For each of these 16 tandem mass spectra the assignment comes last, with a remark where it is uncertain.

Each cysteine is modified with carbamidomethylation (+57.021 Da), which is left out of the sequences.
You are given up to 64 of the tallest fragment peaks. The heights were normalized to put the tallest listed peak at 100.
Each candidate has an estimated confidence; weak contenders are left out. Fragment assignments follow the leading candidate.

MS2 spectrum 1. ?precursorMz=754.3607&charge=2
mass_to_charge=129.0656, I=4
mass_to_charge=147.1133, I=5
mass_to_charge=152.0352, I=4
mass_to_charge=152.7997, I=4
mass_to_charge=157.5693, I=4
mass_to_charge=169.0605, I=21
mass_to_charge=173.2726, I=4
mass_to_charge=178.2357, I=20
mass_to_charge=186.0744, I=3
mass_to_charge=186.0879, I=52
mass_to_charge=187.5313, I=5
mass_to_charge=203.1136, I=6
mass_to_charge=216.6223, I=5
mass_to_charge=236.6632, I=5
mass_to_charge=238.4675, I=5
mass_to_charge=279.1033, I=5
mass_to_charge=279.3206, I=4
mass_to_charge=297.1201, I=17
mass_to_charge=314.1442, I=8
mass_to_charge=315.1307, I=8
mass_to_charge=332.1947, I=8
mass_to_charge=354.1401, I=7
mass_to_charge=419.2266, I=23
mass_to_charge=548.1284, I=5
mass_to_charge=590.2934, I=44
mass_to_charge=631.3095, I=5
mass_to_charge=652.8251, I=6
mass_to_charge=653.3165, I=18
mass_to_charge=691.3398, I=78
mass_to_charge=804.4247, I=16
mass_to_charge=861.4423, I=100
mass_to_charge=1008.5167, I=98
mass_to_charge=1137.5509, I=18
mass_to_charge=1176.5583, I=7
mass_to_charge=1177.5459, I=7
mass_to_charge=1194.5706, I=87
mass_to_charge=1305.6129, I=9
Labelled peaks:
147.1133	y1 +K
332.1947	y3 +GQ
419.2266	y4 +S
590.2934	y6 +GN
691.3398	y7 +T
804.4247	y8 +L
861.4423	y9 +G
1008.5167	y10 +F
1137.5509	y11 +E
1194.5706	y12 +G
186.0879	b2 +GQ
314.1442	b3 +Q
1176.5583	y12-H2O
1177.5459	y12-NH3
1305.6129	y13-NH3
652.8251	y13-H2O²⁺
653.3165	y13-NH3²⁺
169.0605	b2-NH3
297.1201	b3-NH3
354.1401	b4-NH3
315.1307	internal QGE
Peptide call: GQQGEFGLTGNSGQK - confident
Precursor mass error: +0.4 ppm | Matched intensity: 88% | Bonds covered: 11 of 14

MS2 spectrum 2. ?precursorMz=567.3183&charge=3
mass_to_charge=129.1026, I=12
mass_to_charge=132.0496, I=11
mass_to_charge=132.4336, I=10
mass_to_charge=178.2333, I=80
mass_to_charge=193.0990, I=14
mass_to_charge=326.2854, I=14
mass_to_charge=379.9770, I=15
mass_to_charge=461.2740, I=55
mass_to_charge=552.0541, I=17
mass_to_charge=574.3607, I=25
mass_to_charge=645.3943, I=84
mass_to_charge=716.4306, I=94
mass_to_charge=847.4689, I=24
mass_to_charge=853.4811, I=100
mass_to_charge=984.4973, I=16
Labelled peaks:
461.2740	y4
574.3607	y5 +L
645.3943	y6 +A
716.4306	y7 +A
847.4689	y8 +M
853.4811	b8
129.1026	y1-H2O
Peptide call: KLPNIESAMAALSNLK - fairly confident
Precursor mass error: -0.5 ppm | Matched intensity: 69% | Bonds covered: 5 of 15

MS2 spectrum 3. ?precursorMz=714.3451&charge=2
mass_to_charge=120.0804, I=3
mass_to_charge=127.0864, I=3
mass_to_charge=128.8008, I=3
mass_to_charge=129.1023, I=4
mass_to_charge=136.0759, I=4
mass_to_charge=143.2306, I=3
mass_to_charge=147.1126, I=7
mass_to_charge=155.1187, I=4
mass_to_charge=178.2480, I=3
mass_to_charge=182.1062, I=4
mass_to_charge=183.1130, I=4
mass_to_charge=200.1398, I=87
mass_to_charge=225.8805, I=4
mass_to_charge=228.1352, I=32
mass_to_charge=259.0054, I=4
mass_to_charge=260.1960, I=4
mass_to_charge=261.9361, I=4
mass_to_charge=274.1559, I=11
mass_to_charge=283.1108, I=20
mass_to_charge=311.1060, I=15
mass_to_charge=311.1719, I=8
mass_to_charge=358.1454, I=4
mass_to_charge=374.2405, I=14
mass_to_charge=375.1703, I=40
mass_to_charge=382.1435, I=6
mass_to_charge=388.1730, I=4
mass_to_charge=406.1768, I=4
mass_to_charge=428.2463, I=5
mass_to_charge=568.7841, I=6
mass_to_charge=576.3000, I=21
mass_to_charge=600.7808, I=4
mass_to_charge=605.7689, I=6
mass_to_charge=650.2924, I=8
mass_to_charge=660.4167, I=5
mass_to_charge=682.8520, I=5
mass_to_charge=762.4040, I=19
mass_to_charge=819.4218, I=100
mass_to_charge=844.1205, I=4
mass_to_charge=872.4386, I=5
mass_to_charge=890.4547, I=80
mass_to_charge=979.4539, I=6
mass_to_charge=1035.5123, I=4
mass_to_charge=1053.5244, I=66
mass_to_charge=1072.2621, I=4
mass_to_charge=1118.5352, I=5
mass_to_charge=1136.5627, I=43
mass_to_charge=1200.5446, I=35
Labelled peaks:
147.1126	y1 +K
260.1960	y2 +I
374.2405	y3 +N
576.3000	y5 +SD
762.4040	y7 +SV
819.4218	y8 +G
890.4547	y9 +A
1053.5244	y10 +Y
1200.5446	y11 +M(ox)
600.7808	y11²⁺
228.1352	b2 +NI
375.1703	b3 +M(ox)
129.1023	y1-H2O
872.4386	y9-H2O
1035.5123	y10-H2O
1136.5627	y11-CH4SO
568.7841	y11-CH4SO²⁺
311.1719	b3-CH4SO
358.1454	b3-NH3
200.1398	a2
283.1108	internal M(ox)Y-CO
311.1060	internal M(ox)Y
382.1435	internal M(ox)YA
136.0759	immonium Y
Peptide call: NIM(ox)YAGSVSDNIK - confident
Precursor mass error: -0.4 ppm | Matched intensity: 86% | Bonds covered: 9 of 12

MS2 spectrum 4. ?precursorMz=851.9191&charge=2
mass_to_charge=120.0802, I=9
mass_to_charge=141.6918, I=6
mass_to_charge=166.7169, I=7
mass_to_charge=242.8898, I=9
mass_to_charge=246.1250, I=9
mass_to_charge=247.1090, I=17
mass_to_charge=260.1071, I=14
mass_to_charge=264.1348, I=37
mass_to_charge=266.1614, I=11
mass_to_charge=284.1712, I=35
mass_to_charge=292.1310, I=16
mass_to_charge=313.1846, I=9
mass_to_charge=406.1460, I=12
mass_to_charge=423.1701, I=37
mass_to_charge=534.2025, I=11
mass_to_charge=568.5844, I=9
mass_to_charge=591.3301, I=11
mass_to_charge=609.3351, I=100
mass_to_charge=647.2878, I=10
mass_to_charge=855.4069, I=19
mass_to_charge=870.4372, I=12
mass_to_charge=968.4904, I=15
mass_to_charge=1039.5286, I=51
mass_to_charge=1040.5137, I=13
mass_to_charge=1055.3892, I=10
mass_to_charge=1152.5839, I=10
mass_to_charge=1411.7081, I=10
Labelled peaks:
284.1712	y2 +HK
609.3351	y5 +PLD
855.4069	y7 +MD
968.4904	y8 +I
1039.5286	y9 +A
1411.7081	y12 +MQL
292.1310	b2 +QY
423.1701	b3 +M
266.1614	y2-H2O
591.3301	y5-H2O
406.1460	b3-NH3
534.2025	b4-NH3
647.2878	b5-NH3
264.1348	a2
260.1071	internal MQ
Peptide call: QYMQLAIMDPLDHK - confident
Precursor mass error: +1.1 ppm | Matched intensity: 76% | Bonds covered: 7 of 13

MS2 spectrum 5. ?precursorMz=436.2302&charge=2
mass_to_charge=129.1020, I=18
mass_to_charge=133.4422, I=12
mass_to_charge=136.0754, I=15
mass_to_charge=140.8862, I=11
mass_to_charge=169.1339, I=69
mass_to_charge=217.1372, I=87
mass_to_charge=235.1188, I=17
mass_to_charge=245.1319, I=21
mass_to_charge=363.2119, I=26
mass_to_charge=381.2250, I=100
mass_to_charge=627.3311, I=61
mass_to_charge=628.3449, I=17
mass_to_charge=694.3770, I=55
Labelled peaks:
381.2250	y3 +PHK
627.3311	y5 +VM(ox)
245.1319	b2 +IM
129.1020	y1-H2O
363.2119	y3-H2O
217.1372	a2
235.1188	internal PH
Peptide call: IMVM(ox)PHK - fairly confident
Precursor mass error: +0.3 ppm | Matched intensity: 65% | Bonds covered: 2 of 6

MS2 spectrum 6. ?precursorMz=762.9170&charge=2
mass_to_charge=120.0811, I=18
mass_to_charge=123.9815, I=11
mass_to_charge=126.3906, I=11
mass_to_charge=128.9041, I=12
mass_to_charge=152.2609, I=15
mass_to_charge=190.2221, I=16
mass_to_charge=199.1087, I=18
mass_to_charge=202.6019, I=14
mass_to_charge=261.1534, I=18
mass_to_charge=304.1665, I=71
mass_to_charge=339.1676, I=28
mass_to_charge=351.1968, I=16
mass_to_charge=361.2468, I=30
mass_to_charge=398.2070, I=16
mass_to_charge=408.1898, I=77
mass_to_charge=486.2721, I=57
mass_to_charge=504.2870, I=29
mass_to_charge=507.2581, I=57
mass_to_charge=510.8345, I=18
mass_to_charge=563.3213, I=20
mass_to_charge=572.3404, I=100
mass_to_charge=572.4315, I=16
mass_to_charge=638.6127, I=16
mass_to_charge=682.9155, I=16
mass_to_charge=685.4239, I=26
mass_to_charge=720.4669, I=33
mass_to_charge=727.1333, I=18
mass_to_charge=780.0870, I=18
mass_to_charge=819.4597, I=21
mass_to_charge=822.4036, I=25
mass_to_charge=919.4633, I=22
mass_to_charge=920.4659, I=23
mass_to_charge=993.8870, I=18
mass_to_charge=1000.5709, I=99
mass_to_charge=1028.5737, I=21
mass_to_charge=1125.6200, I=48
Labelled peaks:
261.1534	y2 +NK
572.3404	y5 +PTL
685.4239	y6 +L
1000.5709	y9 +SEV
339.1676	b3 +(pyro)-QLN
408.1898	b4-H2O
507.2581	b5-H2O
822.4036	b8-H2O
199.1087	internal PT
Peptide call: (pyro)-QLNSVSEVLPTLNK - fairly confident
Precursor mass error: -0.0 ppm | Matched intensity: 42% | Bonds covered: 5 of 13

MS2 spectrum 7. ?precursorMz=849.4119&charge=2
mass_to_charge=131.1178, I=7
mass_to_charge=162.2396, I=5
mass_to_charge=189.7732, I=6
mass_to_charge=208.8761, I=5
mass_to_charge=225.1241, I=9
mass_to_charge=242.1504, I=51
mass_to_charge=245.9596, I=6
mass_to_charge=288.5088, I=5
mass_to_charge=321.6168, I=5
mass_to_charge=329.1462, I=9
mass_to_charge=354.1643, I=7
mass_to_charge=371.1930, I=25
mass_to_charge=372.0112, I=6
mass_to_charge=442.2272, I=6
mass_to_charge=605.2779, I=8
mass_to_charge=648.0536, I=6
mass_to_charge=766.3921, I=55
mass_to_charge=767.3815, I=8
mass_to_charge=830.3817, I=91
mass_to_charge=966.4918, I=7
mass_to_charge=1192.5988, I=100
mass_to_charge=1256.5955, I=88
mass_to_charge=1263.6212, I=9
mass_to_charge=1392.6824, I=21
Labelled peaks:
605.2779	y5
830.3817	y7 +PQ
1256.5955	y11
242.1504	b2 +LQ
371.1930	b3 +E
442.2272	b4 +A
1192.5988	y11-CH4SO
1392.6824	y13-CH4SO
225.1241	b2-NH3
354.1643	b3-NH3
329.1462	internal QEA
Peptide call: LQEAPESIPQGEM(ox)PR - fairly confident
Precursor mass error: +0.1 ppm | Matched intensity: 76% | Bonds covered: 5 of 14

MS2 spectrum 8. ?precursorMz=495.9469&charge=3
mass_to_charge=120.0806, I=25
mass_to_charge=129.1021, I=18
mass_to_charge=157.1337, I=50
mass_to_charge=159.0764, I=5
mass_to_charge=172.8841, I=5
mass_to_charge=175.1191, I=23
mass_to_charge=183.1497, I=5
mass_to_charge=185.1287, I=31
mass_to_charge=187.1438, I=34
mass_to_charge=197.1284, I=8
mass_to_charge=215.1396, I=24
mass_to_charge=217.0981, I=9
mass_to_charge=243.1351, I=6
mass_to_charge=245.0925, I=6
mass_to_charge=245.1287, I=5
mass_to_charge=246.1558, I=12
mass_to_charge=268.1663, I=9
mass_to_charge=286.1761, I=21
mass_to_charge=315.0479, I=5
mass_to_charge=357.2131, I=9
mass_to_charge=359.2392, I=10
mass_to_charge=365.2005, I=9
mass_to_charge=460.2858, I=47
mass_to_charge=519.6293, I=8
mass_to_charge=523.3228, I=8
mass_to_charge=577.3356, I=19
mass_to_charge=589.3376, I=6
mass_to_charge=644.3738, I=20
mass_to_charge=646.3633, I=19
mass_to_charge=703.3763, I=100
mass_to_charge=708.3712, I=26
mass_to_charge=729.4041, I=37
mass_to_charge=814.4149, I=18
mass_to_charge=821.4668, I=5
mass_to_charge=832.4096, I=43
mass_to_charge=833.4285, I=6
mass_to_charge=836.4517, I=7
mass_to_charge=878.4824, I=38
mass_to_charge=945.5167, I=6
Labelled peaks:
175.1191	y1 +R
246.1558	y2 +A
359.2392	y3 +I
460.2858	y4 +T
589.3376	y5 +E
646.3633	y6 +G
703.3763	y7 +G
832.4096	y8 +E
945.5167	y9 +L
185.1287	b2 +AI
286.1761	b3 +T
814.4149	y8-H2O
268.1663	b3-H2O
523.3228	b6-H2O
157.1337	a2
187.1438	internal IT-CO
197.1284	internal IT-H2O
215.1396	internal IT
243.1351	internal LE
357.2131	internal TLAA
Peptide call: AITLAALEGGETIAR - confident
Precursor mass error: -0.7 ppm | Matched intensity: 65% | Bonds covered: 11 of 14

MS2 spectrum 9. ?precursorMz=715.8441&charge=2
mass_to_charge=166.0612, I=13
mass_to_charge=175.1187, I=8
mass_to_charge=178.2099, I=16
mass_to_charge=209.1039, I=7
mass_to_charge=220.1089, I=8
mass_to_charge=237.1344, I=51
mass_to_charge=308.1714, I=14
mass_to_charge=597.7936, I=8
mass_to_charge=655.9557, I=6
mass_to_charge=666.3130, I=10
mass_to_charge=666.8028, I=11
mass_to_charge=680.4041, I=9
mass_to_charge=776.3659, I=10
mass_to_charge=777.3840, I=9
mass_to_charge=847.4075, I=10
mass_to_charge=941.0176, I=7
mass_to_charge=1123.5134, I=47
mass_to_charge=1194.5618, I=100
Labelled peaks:
175.1187	y1 +R
776.3659	y6
847.4075	y7 +A
1123.5134	y9 +FE
1194.5618	y10 +A
666.3130	y11²⁺ +H
237.1344	b2 +VH
308.1714	b3 +A
209.1039	internal HA
Peptide call: VHAFEAHSDYVR - confident
Precursor mass error: -0.1 ppm | Matched intensity: 74% | Bonds covered: 6 of 11

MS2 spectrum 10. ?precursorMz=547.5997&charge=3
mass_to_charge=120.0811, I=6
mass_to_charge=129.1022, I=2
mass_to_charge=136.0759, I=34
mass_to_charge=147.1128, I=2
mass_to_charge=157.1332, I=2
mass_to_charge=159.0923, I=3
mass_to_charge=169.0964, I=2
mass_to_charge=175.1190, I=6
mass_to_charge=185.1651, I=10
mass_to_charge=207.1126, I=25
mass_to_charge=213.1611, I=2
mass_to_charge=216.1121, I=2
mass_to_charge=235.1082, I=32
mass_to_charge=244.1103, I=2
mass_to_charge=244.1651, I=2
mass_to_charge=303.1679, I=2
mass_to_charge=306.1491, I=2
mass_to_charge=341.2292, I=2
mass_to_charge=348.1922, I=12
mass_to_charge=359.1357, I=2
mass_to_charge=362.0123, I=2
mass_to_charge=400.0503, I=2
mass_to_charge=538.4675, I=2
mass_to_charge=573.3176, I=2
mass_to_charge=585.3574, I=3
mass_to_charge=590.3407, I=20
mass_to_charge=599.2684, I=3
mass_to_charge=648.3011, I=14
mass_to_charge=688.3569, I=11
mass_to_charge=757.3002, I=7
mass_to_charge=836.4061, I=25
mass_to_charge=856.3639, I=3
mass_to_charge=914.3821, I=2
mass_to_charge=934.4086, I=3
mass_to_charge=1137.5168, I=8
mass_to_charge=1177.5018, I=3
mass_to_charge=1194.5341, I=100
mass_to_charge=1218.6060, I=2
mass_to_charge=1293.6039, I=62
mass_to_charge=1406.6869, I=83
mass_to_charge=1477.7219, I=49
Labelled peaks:
175.1190	y1 +R
590.3407	y5
836.4061	y7 +MD
1137.5168	y9 +WD
1194.5341	y10 +G
1293.6039	y11 +V
1406.6869	y12 +L
1477.7219	y13 +A
235.1082	b2 +YA
348.1922	b3 +L
934.4086	y8-NH3
1177.5018	y10-NH3
207.1126	a2
185.1651	internal LV-CO
213.1611	internal LV
216.1121	internal GW-CO
244.1103	internal GW
359.1357	internal GWD
136.0759	immonium Y
159.0923	immonium W
Peptide call: YALVGWDMDTTGRR - confident
Precursor mass error: -0.2 ppm | Matched intensity: 87% | Bonds covered: 8 of 13

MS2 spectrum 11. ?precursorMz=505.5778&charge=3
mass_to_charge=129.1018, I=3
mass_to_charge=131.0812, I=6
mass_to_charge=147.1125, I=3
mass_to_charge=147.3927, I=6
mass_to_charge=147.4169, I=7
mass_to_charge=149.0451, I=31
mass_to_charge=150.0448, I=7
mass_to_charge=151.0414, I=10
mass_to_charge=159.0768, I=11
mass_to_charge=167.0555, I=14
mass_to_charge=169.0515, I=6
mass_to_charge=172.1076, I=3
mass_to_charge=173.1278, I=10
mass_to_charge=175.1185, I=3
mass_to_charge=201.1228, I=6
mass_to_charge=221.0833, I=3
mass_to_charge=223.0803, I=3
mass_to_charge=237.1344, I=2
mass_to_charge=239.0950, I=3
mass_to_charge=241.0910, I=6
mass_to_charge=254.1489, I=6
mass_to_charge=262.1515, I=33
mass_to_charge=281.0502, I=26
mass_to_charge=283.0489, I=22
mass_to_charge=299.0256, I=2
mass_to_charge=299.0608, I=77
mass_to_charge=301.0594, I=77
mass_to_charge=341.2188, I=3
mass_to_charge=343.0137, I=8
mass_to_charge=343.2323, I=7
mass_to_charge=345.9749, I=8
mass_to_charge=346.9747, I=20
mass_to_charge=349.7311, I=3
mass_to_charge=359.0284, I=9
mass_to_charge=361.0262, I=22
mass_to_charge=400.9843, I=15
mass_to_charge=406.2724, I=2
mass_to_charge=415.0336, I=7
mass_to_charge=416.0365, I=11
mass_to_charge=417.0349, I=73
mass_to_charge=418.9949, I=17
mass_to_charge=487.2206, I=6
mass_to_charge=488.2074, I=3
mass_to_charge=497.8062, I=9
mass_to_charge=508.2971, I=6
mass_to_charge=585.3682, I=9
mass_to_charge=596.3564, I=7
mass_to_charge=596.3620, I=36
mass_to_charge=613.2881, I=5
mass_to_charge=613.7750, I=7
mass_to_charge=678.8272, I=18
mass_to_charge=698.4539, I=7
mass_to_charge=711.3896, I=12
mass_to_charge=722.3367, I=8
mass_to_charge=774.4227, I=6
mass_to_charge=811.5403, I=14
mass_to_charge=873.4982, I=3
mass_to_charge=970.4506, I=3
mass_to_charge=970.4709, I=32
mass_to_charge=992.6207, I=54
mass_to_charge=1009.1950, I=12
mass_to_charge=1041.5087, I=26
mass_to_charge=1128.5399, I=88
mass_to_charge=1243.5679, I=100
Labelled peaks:
175.1185	y1 +R
596.3620	y5
711.3896	y6 +D
970.4709	y9 +GSD
1041.5087	y10 +A
1128.5399	y11 +S
678.8272	y13²⁺ +LD
722.3367	y14²⁺ +S
159.0768	b2 +AS
1243.5679	b13
508.2971	y4-NH3
613.2881	y12-H2O²⁺
254.1489	b3-H2O
613.7750	b13-NH3²⁺
131.0812	a2
Peptide call: ASLDSAGSDDAPRPR - confident
Precursor mass error: -0.3 ppm | Matched intensity: 34% | Bonds covered: 9 of 14

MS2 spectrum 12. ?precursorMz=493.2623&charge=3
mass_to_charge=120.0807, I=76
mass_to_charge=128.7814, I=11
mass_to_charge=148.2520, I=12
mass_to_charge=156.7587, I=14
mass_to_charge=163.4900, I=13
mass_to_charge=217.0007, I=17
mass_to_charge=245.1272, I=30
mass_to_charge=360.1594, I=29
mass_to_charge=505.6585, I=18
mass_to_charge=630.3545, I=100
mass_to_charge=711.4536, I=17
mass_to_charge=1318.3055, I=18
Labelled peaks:
630.3545	y6
360.1594	b3 +DMI
120.0807	immonium F
Peptide call: DMILDLFGINAQK - tentative

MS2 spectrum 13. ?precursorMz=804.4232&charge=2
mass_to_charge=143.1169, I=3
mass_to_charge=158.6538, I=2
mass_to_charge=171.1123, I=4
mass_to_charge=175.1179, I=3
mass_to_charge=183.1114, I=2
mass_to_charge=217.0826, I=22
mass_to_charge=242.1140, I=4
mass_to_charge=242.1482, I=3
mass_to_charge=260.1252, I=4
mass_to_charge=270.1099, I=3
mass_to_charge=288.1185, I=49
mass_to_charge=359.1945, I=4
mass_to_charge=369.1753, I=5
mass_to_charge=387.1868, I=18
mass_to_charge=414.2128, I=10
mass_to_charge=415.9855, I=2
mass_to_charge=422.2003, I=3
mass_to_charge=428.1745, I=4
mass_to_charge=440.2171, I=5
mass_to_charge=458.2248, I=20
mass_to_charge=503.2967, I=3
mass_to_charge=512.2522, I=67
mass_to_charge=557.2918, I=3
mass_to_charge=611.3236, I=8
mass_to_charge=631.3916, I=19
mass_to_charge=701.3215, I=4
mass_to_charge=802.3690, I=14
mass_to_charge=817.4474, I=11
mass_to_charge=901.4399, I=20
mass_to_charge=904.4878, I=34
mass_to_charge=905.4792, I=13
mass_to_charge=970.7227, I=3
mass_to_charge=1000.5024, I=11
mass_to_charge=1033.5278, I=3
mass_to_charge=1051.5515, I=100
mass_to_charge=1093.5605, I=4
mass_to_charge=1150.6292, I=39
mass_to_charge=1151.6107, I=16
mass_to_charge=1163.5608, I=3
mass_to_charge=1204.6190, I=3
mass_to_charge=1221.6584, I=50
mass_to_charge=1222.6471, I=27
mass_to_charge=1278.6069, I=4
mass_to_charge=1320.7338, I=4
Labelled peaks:
631.3916	y5
817.4474	y7 +AD
904.4878	y8 +S
1051.5515	y9 +F
1150.6292	y10 +V
1221.6584	y11 +A
611.3236	y11²⁺
1320.7338	y12 +V
217.0826	b2 +SE
288.1185	b3 +A
387.1868	b4 +V
458.2248	b5 +A
557.2918	b6 +V
1033.5278	y9-H2O
1204.6190	y11-NH3
270.1099	b3-H2O
369.1753	b4-H2O
440.2171	b5-H2O
260.1252	a3
359.1945	a4
143.1169	internal AV-CO
171.1123	internal AV
242.1482	internal AVA
Peptide call: SEAVAVFSADTLNRK - confident
Precursor mass error: +0.2 ppm | Matched intensity: 65% | Bonds covered: 8 of 14

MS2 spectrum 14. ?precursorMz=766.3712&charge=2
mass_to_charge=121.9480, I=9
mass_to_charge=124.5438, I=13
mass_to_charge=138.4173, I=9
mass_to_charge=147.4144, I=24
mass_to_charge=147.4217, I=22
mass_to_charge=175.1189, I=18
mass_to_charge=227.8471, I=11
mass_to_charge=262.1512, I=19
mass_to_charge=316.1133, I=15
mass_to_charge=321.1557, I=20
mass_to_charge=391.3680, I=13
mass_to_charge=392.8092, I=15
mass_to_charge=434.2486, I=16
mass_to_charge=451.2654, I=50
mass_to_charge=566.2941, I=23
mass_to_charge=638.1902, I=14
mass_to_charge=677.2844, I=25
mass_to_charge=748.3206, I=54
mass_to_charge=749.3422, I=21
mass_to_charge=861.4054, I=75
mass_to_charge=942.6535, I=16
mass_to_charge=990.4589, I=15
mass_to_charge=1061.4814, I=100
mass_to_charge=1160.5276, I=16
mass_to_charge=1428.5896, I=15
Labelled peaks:
175.1189	y1 +R
262.1512	y2 +S
677.2844	y6
748.3206	y7 +A
861.4054	y8 +L
1061.4814	y10 +AE
Peptide call: LSGGGVAELAANDDSR - fairly confident
Precursor mass error: +0.3 ppm | Matched intensity: 46% | Bonds covered: 6 of 15

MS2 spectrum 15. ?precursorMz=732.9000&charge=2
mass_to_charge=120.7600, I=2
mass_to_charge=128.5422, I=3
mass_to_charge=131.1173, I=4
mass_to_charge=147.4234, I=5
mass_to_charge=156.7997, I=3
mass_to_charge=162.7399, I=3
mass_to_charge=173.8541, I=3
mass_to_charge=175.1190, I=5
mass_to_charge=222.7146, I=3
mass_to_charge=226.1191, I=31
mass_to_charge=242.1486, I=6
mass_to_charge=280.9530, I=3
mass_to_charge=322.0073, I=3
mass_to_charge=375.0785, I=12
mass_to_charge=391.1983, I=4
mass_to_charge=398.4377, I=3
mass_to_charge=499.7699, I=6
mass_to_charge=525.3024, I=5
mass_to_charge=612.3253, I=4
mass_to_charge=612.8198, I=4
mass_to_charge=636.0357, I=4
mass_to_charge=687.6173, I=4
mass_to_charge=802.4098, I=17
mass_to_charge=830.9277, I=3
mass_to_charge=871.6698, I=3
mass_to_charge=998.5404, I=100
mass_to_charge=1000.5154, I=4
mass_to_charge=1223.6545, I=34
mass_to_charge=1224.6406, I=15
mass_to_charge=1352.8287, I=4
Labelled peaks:
175.1190	y1 +R
802.4098	y7
998.5404	y9 +PV
499.7699	y9²⁺
1223.6545	y11 +PQ
612.3253	y11²⁺
242.1486	b2 +LQ
226.1191	internal QP
Peptide call: LQPQPVATNNNIR - fairly confident
Precursor mass error: +0.7 ppm | Matched intensity: 67% | Bonds covered: 4 of 12

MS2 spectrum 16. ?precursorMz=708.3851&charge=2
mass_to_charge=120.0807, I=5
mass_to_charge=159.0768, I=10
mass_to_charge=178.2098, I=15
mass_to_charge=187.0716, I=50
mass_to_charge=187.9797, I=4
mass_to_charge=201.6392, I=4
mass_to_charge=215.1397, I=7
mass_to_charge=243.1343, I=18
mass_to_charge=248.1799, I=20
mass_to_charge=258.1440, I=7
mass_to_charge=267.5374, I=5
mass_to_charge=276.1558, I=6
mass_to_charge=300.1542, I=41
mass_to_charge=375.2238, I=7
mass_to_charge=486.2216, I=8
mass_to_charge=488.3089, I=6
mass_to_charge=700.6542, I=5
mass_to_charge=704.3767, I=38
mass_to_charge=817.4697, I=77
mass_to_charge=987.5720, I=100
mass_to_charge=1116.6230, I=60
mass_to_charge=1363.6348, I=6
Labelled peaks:
276.1558	y2 +EK
375.2238	y3 +V
488.3089	y4 +I
704.3767	y6 +SE
817.4697	y7 +L
987.5720	y9 +GI
1116.6230	y10 +E
187.0716	b2 +DA
300.1542	b3 +L
486.2216	b5 +EG
258.1440	y2-H2O
159.0768	a2
215.1397	internal LE-CO
243.1343	internal LE
Peptide call: DALEGILSEIVEK - confident
Precursor mass error: +0.1 ppm | Matched intensity: 87% | Bonds covered: 9 of 12

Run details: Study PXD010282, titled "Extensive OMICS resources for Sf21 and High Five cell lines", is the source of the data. Species in the dataset: Spodoptera frugiperda and Trichoplusia ni. The digestion used trypsin. Note that fragments of known charge are reported as if singly charged.